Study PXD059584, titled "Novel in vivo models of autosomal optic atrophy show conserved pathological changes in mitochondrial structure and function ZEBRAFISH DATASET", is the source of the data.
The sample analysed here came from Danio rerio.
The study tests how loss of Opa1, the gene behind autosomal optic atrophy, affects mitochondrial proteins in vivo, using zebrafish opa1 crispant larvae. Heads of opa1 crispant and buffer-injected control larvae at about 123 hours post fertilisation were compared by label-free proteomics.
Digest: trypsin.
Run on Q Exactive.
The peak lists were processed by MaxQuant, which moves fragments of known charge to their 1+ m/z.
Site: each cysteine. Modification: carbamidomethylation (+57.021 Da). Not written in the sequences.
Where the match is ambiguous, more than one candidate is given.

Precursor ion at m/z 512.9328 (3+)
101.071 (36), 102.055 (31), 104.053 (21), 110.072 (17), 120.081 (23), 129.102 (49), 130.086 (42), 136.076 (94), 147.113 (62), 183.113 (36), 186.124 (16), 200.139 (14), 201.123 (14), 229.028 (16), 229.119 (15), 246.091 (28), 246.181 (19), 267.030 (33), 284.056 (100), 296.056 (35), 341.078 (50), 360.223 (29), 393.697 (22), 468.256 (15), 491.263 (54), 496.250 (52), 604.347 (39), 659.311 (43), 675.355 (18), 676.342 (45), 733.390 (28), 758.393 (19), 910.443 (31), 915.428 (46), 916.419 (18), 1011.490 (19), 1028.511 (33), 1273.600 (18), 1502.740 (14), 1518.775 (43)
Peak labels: 101.071: a1, 102.055: imm. E, 104.053: imm. M, 129.102: y1-H2O, 130.086: y1-NH3, 136.076: imm. Y, 147.113: y1, 200.139: a2, 246.091: MN internal, 246.181: y2, 360.223: y3, 393.697: b6-H2O++, 491.263: y4, 496.250: b4-NH3, 604.347: y5, 659.311: b5-NH3, 676.342: b5, 733.390: y6, 915.428: b7-H2O, 916.419: b7-NH3, 1028.511: b8-H2O, 1273.600: b10-H2O
Assignment: QVREYQELMNVK (high)
Precursor error: -0.0 ppm | Explained intensity: 62% | Bonds covered: 7 of 11 | Observed mass: 1535.777 Da